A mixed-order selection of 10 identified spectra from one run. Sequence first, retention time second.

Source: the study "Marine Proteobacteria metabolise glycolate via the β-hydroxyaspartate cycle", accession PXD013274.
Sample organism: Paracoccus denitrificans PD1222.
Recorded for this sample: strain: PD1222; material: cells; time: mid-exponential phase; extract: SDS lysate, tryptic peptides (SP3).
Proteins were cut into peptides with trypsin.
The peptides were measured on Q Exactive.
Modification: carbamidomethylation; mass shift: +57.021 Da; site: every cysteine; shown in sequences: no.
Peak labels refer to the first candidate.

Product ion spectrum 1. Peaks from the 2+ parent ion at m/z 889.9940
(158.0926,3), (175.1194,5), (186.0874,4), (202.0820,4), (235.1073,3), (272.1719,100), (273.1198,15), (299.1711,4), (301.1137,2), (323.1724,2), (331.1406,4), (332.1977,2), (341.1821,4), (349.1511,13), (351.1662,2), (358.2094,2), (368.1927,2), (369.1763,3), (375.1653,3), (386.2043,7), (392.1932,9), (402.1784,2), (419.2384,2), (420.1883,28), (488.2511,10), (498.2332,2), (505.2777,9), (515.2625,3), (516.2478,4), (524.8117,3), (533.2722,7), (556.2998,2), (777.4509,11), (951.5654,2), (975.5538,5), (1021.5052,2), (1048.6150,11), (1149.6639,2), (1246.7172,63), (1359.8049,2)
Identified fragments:
y1-NH3: 158.0926
y1: 175.1194
int NA: 186.0874
int SN: 202.0820
b2: 235.1073
y2: 272.1719
int SNA: 273.1198
int NAL: 299.1711
b3-H2O: 331.1406
b3: 349.1511
int SNAL: 386.2043
a4: 392.1932
b4-H2O: 402.1784
b4: 420.1883
a5: 505.2777
b5-H2O: 515.2625
b5-NH3: 516.2478
y10(2+): 524.8117
b5: 533.2722
y9: 951.5654
y10: 1048.6150
y11: 1149.6639
y12: 1246.7172
y13: 1359.8049
Best match: FSNALPTPPVALIADPR, 99%
tR = 102.6 min

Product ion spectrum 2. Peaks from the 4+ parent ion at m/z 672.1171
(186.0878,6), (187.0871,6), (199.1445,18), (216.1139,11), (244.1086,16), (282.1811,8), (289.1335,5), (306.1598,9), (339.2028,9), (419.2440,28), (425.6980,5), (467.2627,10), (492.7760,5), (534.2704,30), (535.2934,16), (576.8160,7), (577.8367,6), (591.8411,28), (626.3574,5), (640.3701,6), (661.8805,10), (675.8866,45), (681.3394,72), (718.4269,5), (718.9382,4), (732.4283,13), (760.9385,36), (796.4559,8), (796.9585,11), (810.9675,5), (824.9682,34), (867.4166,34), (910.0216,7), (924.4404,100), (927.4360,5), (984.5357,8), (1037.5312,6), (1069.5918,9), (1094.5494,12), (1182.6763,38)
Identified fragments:
int QG: 186.0878
b2: 199.1445
int GW-CO: 216.1139
int GW: 244.1086
int ALP: 282.1811
y2-NH3: 289.1335
y2: 306.1598
int PALG: 339.2028
y3: 419.2440
y6-NH3(2+): 425.6980
int PALGAG: 467.2627
y4: 534.2704
b12(2+): 591.8411
b13(2+): 640.3701
b14(2+): 675.8866
y5: 681.3394
b15(2+): 732.4283
b16(2+): 760.9385
b17(2+): 796.4559
b17(2+) 13C: 796.9585
b18(2+): 824.9682
y6: 867.4166
b20(2+): 910.0216
y7: 924.4404
y8: 1037.5312
b11: 1069.5918
y9: 1094.5494
b12: 1182.6763
Best match: VVAQGVLHGHALPALGAGLGWFDLMR, 99%
tR = 120.4 min

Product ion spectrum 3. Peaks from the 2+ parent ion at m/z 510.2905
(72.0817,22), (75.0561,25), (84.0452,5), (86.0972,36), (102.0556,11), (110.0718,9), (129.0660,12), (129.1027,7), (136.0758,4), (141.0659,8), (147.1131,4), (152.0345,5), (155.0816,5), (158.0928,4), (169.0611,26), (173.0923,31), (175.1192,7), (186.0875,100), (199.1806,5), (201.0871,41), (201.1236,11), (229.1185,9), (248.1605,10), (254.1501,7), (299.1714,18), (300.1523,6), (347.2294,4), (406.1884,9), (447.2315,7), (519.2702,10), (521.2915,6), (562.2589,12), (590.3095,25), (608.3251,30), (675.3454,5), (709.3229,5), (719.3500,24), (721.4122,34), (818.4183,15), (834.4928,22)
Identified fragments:
imm V: 72.0817
imm Q-NH3: 84.0452
imm L/I: 86.0972
y1-H2O: 129.1027
y1: 147.1131
a2: 158.0928
b2-NH3: 169.0611
b2: 186.0875
int LS: 201.1236
y2: 248.1605
b3: 299.1714
y3: 347.2294
y5: 521.2915
y6-H2O: 590.3095
y6: 608.3251
y7: 721.4122
y8: 834.4928
Best match: GQILSSSVTK, 99%
Probable co-eluting peptide: AEVEALCAR, charge 2, m/z 509.75; its peaks: y1 175.1192, b2 201.0871, y3 406.1884, y4 519.2702, y6 719.3500, y7 818.4183
tR = 26.4 min

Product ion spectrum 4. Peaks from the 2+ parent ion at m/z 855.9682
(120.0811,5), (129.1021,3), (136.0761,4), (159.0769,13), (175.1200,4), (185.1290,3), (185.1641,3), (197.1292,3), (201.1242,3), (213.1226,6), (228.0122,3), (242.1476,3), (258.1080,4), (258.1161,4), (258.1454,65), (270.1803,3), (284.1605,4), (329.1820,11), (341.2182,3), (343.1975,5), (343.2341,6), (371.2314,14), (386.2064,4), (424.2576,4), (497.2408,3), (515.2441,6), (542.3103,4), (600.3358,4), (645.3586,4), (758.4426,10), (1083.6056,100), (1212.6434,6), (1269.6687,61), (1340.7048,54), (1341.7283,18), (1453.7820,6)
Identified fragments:
b2: 159.0769
int IA: 185.1290
int PV: 197.1292
int AGE: 258.1080
b3: 258.1454
int GVI: 270.1803
int GVIA: 341.2182
a4: 343.2341
b4: 371.2314
b5-H2O: 424.2576
y9(2+): 542.3103
y5: 645.3586
y6: 758.4426
y9: 1083.6056
y10: 1212.6434
y11: 1269.6687
y12: 1340.7048
y13: 1453.7820
Best match: TGVIAGEPVELRIEEV, 99%
tR = 89.8 min

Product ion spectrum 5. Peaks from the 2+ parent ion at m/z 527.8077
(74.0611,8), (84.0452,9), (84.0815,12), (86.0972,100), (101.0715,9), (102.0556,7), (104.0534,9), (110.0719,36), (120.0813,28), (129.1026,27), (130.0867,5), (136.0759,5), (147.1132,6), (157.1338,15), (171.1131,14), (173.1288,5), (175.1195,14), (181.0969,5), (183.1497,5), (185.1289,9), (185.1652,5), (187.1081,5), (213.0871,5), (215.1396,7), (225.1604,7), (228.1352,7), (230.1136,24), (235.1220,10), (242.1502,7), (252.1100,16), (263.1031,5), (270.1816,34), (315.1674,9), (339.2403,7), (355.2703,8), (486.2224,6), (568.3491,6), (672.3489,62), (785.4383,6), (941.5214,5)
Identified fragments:
imm T: 74.0611
imm L/I: 86.0972
imm M: 104.0534
b2: 171.1131
y1: 175.1195
b3: 270.1816
y6: 672.3489
y7: 785.4383
y9: 941.5214
Best match: IGVIPTAMPR, 99%
tR = 63.7 min

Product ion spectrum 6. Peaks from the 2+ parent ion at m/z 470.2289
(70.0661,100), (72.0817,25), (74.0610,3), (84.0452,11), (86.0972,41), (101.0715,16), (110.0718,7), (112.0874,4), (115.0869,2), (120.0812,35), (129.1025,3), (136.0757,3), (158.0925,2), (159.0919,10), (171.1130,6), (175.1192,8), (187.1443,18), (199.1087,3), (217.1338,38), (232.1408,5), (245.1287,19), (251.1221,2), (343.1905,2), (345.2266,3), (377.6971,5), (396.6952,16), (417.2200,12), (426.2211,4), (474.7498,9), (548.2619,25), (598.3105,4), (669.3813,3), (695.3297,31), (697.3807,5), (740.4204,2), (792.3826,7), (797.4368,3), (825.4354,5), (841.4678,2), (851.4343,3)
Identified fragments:
imm P: 70.0661
imm R-NH3: 112.0874
imm F: 120.0812
y1-NH3: 158.0925
y1: 175.1192
a2: 217.1338
b2: 245.1287
y7(2+): 396.6952
y4: 417.2200
y5: 548.2619
y6: 695.3297
y7: 792.3826
Best match: FPFMGNAR, 99%
tR = 58.4 min

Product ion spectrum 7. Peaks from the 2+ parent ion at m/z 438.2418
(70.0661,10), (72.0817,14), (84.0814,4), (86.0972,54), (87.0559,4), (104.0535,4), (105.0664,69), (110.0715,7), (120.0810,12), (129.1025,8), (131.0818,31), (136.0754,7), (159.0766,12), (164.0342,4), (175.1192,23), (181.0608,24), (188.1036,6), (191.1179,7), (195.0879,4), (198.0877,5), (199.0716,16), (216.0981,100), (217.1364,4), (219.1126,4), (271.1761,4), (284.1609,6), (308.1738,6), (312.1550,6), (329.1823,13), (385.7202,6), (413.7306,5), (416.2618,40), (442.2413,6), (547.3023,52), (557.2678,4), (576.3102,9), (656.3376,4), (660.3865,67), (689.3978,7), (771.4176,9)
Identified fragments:
imm L/I: 86.0972
imm M: 104.0535
y1: 175.1192
a2: 188.1036
b2-H2O: 198.0877
b2-NH3: 199.0716
b2: 216.0981
y2-NH3: 271.1761
b3-NH3: 312.1550
b3: 329.1823
y4: 416.2618
y5: 547.3023
y6: 660.3865
y7-NH3: 771.4176
Best match: SQLMGALR, 99%
tR = 39.8 min

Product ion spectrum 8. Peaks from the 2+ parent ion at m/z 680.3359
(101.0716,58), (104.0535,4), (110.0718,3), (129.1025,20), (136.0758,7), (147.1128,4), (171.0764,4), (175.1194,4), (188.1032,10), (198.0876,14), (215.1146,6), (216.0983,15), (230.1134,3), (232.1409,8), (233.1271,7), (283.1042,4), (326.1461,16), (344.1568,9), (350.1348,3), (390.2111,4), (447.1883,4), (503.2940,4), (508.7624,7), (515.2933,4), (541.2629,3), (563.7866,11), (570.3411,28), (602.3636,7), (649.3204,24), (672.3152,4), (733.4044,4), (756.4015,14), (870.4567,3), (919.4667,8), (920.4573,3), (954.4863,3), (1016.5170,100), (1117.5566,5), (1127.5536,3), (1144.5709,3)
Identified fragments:
imm Q: 101.0716
imm Y: 136.0758
y1: 175.1194
a2: 188.1032
b2-H2O: 198.0876
y2-NH3: 215.1146
b2: 216.0983
int TQ: 230.1134
y2: 232.1409
b3-H2O: 326.1461
b3: 344.1568
int YGE: 350.1348
int PYGE: 447.1883
y9(2+): 508.7624
y10-H2O(2+): 563.7866
y5: 570.3411
y7: 756.4015
y8: 919.4667
y9: 1016.5170
y10-NH3: 1127.5536
y10: 1144.5709
Best match: NTQPYGEPQLGR, 99%
Probable co-eluting peptide: SAM[+15.9949]ADHMVIASGR, charge 2, m/z 681.32; its peaks: y4 390.2111, y5 503.2940, y6 602.3636, y7 733.4044
tR = 31.5 min

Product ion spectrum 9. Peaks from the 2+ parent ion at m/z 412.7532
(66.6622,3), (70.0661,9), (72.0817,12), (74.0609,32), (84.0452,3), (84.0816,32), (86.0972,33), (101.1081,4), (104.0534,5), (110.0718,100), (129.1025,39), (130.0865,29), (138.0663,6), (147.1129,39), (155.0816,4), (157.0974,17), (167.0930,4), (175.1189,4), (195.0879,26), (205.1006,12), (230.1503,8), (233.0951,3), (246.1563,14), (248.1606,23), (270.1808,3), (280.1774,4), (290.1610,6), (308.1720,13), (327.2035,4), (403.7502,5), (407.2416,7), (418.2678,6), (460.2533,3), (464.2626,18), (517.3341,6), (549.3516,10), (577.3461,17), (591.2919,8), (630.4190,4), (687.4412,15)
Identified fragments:
imm V: 72.0817
imm T: 74.0609
imm K-NH3: 84.0816
imm L/I: 86.0972
imm K: 101.1081
imm H: 110.0718
y1-H2O: 129.1025
y1-NH3: 130.0865
y1: 147.1129
int VG: 157.0974
a2: 167.0930
b2: 195.0879
y2-H2O: 230.1503
y2: 248.1606
int GIV: 270.1808
a3: 280.1774
b3-H2O: 290.1610
b3: 308.1720
int GIVG: 327.2035
precursor-H2O(2+): 403.7502
b4: 407.2416
y4: 418.2678
b5: 464.2626
y5: 517.3341
a6: 549.3516
b6: 577.3461
y6: 630.4190
y7: 687.4412
Best match: HGIVGLTK, 99%
tR = 22.3 min

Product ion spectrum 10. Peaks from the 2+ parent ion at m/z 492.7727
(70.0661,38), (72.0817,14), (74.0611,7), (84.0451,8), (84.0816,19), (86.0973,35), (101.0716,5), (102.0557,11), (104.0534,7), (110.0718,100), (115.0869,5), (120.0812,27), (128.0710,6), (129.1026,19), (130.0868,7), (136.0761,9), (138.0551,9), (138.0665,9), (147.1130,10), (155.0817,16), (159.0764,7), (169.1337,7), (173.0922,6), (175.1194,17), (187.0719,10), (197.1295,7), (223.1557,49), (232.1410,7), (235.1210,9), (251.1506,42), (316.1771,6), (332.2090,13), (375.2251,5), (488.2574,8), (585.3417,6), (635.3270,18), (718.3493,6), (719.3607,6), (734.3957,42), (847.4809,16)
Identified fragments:
imm V: 72.0817
imm Q-NH3: 84.0451
imm L/I: 86.0973
imm Q: 101.0716
imm H: 110.0718
imm F: 120.0812
y1: 175.1194
a2: 223.1557
b2: 251.1506
b3-H2O: 332.2090
y5: 488.2574
y6: 635.3270
y7: 734.3957
y8: 847.4809
Best match: HLVFGAGQR, 99%
tR = 24.2 min